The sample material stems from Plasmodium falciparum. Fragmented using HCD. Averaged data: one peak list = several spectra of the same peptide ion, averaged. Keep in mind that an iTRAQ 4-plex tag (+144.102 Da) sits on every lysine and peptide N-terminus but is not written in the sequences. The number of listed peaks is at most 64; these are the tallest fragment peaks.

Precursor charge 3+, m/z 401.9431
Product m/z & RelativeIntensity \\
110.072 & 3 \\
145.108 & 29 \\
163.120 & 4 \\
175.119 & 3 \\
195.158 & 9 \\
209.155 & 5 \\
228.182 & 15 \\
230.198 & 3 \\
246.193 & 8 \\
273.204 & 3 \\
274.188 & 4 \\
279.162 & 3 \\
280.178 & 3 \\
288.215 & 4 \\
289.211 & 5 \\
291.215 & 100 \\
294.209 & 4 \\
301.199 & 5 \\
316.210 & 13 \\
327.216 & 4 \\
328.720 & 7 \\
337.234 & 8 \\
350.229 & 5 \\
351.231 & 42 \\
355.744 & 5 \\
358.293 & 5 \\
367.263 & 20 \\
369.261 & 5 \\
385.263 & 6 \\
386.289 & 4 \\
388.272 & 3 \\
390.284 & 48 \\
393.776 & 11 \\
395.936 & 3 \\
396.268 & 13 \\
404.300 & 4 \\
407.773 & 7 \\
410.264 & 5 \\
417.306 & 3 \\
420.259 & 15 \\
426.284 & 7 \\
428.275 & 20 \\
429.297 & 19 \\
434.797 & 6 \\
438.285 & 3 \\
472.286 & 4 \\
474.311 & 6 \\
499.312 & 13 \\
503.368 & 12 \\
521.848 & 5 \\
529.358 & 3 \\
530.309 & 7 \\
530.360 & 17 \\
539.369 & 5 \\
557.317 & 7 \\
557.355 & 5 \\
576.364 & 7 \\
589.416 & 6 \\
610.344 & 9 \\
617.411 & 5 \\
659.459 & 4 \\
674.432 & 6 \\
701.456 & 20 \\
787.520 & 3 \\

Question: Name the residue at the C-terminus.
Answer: K (lysine).

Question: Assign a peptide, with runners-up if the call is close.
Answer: KLGNLVK - 0.99

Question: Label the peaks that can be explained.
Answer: 291.215 -> y1, 390.284 -> y2, 503.368 -> y3, 617.411 -> y4, 674.432 -> y5, 787.520 -> y6, 417.306 -> b1, 209.155 -> b1++, 294.209 -> b3++, 701.456 -> b4, 351.231 -> b4++, 407.773 -> b5++, 273.204 -> y1-H2O, 274.188 -> y1-NH3, 395.936 -> p-H2O+++, 396.268 -> p-NH3+++, 145.108 -> cleaved tag

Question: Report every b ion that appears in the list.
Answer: b1, b3, b4 and b5.

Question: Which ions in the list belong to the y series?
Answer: y1, y2, y3, y4, y5 and y6.

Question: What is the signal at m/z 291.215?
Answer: m/z 291.215 is y1: the last residue (K), charge 1+.